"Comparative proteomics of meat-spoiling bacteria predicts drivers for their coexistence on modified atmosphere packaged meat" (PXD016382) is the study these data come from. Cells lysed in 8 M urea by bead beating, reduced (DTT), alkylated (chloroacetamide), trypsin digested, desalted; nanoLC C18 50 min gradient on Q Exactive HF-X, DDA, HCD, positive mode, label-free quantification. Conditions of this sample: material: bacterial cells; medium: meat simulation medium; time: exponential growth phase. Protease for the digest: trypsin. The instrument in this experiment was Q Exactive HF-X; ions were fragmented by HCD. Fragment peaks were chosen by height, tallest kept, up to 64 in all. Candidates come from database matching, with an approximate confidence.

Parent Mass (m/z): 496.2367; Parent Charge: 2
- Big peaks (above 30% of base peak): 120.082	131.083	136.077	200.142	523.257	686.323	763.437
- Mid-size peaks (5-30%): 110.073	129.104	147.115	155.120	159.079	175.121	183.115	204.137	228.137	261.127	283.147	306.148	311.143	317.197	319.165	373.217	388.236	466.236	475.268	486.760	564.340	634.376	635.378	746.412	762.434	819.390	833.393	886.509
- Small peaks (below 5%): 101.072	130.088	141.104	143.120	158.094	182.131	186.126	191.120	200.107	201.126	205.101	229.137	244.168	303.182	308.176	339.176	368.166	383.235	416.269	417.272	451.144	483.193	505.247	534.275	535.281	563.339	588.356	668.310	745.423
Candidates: {"SAFYGFDGK": "99%"}
Mods: none
Molecular formula: C47H62N10O14
Precursor mass error: +14.3 ppm
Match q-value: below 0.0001
Protein match: DNA topoisomerase 1 (topA, A0AB35G0T6)
Residues the ladder does not order: S1-A2
Ions assigned: F immonium (120.082); y1-H2O (129.104); y1-NH3 (130.088); a2 (131.083); Y immonium (136.077); y1 (147.115); b2 (159.079); y2-H2O (186.126); y2 (204.137); internal-GF (205.101); internal-FY-CO (283.147); b3 (306.148); internal-FY (311.143); y3 (319.165); internal-FYG (368.166); y4 (466.236); internal-YGFD (483.193); y5-H2O (505.247); y5 (523.257); y6-H2O (668.310); y6 (686.323); y7 (833.393)
Likely co-fragmented peptide: NIQAFIQR/2 at m/z 495.29, with y1 (175.121); b2 (228.137); y2 (303.182); y3 (416.269); y4 (563.339); y5 (634.376); y6 (762.434)